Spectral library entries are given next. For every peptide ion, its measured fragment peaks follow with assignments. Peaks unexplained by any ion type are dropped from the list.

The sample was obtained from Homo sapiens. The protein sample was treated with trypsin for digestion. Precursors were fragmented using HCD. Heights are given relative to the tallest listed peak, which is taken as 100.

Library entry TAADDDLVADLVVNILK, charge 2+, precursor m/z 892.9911
- 129.102  8 "y1-H2O"
- 145.097  33 "a2"
- 147.113  25 "y1"
- 173.093  60 "b2"
- 187.072  7 "int. AD"
- 229.119  8 "int. DL"
- 244.131  14 "b3"
- 260.198  9 "y2"
- 359.158  17 "b4"
- 373.282  7 "y3"
- 417.124  9 "int. ADDD"
- 487.323  23 "y4"
- 571.200  16 "b6-H2O"
- 586.393  24 "y5"
- 589.208  9 "b6"
- 684.286  19 "b7-H2O"
- 685.459  22 "y6"
- 702.296  17 "b7"
- 798.538  10 "y7"
- 913.571  28 "y8"
- 984.613  100 "y9"
- 1083.682  61 "y10"
- 1196.759  16 "y11"
How sure: 99%

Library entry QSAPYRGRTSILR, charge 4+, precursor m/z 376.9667
- 136.077  10 "Imm-Y"
- 175.121  18 "y1"
- 269.125  6 "b3-H2O"
- 288.206  8 "y2"
- 305.435  14 "y10++++"
- 305.686  13 "y10++++ M+1"
- 372.465  75 "precursor-H2O++++"
- 372.716  78 "precursor-H2O++++ M+1"
- 374.559  18 "y9+++"
- 401.288  4 "y3"
- 401.752  7 "y7++"
- 406.911  100 "y10+++"
- 430.591  39 "y11+++"
- 459.601  42 "y12+++"
- 459.935  46 "y12+++ M+1"
- 488.323  3 "y4"
- 552.825  19 "y9-NH3++"
- 601.349  16 "y10-NH3++"
How sure: 99%